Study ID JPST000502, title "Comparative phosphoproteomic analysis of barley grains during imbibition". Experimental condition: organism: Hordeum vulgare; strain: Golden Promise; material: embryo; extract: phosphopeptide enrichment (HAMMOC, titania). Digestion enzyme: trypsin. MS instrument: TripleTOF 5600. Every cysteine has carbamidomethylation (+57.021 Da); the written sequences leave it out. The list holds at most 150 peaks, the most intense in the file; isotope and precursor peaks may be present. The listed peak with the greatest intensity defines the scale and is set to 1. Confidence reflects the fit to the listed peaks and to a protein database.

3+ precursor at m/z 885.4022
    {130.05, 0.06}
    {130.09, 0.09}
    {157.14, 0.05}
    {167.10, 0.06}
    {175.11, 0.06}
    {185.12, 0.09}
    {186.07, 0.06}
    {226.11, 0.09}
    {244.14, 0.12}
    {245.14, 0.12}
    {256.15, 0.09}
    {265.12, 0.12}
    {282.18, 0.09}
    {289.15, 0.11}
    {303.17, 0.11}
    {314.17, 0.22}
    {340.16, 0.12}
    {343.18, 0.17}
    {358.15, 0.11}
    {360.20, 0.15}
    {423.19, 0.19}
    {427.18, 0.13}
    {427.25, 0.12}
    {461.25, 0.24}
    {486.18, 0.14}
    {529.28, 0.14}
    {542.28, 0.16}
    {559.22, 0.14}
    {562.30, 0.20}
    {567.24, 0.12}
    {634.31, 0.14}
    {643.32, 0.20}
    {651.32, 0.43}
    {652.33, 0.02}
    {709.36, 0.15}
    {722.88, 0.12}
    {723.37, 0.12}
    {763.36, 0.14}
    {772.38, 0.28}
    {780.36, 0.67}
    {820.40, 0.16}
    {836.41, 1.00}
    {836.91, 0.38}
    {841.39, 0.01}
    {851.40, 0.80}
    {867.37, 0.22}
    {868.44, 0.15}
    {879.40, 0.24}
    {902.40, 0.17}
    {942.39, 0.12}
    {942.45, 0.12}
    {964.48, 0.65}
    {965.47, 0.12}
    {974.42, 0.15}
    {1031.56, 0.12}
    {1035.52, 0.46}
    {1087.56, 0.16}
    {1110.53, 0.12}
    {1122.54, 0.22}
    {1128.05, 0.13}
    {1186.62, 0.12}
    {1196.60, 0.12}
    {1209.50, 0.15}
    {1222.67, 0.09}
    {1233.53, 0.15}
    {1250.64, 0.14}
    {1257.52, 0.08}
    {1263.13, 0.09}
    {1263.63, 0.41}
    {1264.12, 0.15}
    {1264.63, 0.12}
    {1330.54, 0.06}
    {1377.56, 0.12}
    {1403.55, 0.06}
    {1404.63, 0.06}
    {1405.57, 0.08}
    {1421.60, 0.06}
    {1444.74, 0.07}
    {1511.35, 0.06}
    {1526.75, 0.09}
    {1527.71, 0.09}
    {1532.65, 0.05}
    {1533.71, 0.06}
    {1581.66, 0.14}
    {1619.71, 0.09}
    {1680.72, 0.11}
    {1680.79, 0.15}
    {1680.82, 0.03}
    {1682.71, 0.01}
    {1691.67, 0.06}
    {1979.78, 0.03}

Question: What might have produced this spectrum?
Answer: AIELDTESDGPEM[Oxidation]QSALAEW[Trp->Kynurenin]TGQR
Certainty: 0.85
Lower-ranked matches: something else [0.15]

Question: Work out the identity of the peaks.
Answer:
303.17: y2
360.20: y3
461.25: y4
651.32: y5
780.36: y6
851.40: y7
964.48: y8
1035.52: y9
1122.54: y10
1680.79: y15
314.17: b3
427.25: b4
542.28: b5
643.32: b6
772.38: b7
974.42: b9
1257.52: b12
1532.65: b14
841.39: b8-H2O
879.40: prec-H2O 3+

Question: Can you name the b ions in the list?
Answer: b3, b4, b5, b6, b7, b9, b12 and b14.